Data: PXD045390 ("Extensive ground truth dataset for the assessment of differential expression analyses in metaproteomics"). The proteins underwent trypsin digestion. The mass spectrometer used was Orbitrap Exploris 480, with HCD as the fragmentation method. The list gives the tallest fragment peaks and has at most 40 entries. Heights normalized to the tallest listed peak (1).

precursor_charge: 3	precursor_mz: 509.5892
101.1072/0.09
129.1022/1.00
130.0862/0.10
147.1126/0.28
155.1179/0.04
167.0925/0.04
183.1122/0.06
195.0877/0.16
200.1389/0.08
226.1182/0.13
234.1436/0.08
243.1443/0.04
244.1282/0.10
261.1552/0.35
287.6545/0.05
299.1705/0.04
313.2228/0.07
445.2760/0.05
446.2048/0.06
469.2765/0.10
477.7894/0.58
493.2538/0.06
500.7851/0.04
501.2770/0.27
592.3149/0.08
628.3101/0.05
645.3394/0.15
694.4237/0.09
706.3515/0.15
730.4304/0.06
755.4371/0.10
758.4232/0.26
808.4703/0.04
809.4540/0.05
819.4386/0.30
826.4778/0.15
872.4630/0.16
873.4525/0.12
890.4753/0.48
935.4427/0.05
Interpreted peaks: 147.1126 y1; 234.1436 y2; 935.4427 y10; 195.0877 b2; 493.2538 b6; 592.3149 b7; 129.1022 y1-H2O; 130.0862 y1-NH3; 287.6545 b7-H2O++; 167.0925 a2; 101.1072 immonium K
Proposed peptides:
#1 GHAGAVVSGGKGDAESK (90%)
Elemental formula: C62H103N21O24
Calculated mass: 1525.7485 Da
Share of listed intensity explained: 32%
Backbone bonds with an ion: 5 of 16
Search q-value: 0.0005
Measured neutral mass: 1525.746 Da
Cleavage: one end was not made by the enzyme
Stretches of unproven order: G1-H2, A3-V6, S8-E15